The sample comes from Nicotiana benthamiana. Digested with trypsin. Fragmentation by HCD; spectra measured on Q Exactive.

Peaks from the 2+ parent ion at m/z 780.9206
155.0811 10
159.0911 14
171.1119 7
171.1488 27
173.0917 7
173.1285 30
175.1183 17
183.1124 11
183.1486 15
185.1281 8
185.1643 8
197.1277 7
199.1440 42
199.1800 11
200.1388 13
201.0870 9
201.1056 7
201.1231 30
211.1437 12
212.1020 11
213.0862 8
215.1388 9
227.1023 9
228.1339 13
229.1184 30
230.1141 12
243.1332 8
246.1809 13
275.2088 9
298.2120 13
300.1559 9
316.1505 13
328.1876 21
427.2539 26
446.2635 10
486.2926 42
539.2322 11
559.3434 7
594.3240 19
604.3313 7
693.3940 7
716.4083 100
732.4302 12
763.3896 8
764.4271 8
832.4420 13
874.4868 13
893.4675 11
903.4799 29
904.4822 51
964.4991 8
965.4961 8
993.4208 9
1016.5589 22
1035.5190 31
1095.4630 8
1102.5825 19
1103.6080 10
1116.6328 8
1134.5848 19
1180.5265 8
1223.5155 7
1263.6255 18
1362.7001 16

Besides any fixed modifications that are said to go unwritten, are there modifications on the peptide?
None.

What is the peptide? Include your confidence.
VVVEVMGDVFPELK
Reliability: 0.99

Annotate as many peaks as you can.
171.15 [a2+], 199.14 [b2+], 298.21 [b3+], 328.19 [VVE internal], 427.25 [b4+], 486.29 [y4+], 732.43 [y6+], 904.48 [y8+], 1035.52 [y9+], 1134.58 [y10+], 1263.63 [y11+], 1362.70 [y12+]
Probable co-eluting peptide: LPMFGC(cam)TDATQVLAEVEEAKK (3+, m/z 779.72): 211.14 [b2+], 275.21 [y2+], 604.33 [y5+], 832.44 [y7+], 903.48 [y8+], 993.42 [b9+], 1016.56 [y9+]